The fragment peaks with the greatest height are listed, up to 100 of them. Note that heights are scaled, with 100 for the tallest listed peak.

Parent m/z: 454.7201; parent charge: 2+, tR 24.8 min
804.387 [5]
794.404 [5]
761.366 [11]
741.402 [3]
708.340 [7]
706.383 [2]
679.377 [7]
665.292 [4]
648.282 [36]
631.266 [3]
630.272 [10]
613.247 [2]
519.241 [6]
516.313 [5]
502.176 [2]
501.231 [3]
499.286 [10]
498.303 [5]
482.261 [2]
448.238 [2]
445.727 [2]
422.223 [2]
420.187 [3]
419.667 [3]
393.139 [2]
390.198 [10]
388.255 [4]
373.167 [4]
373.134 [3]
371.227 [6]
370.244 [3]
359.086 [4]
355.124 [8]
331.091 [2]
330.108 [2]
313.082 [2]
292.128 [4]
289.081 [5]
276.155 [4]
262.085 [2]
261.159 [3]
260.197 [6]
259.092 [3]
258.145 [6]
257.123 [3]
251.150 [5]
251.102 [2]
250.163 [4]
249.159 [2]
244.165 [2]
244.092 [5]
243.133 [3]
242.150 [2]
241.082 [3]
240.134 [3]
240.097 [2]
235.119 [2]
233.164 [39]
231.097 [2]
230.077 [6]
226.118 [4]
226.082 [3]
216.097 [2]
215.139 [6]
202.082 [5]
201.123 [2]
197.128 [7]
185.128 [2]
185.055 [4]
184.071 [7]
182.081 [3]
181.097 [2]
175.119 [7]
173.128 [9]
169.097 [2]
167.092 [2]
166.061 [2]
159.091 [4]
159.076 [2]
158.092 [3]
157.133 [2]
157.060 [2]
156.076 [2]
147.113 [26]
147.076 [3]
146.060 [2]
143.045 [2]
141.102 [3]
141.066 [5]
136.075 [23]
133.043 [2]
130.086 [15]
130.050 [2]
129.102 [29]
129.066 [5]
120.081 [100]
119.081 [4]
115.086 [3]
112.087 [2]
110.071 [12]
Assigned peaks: imm. F 120.081, y1-H2O 129.102, y1-NH3 130.086, y1 147.113, int(IE-CO) 215.139, int(EN-CO) 216.097, int(EN-H2O) 226.082, int(EE-CO) 231.097, a2 233.164, int(EE-H2O) 241.082, int(IE) 243.133, int(EN) 244.092, y2-H2O 258.145, int(EE) 259.092, b2 261.159, y2 276.155, int(EEN-H2O) 355.124, int(EEN) 373.134, y3-NH3 373.167, b3 390.198, b4-H2O 501.231, int(EENE) 502.176, b4 519.241, y5-H2O 630.272, y5 648.282, y6 761.366
Leading candidate: FIEENEK
Est. probability: 99%
Mods: none
Monoisotopic mass: 907.4287 Da
Mass error: -3.4 ppm
Share of listed intensity explained: 55%
Bonds covered: 6 of 6
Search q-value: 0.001
Protein's organism: Bos taurus
Observed mass: 907.426 Da

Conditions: The biological source of the sample is Bos taurus. The sample: material: rod outer segment membranes. The protease here was trypsin. Setup: Orbitrap Exploris 480, HCD.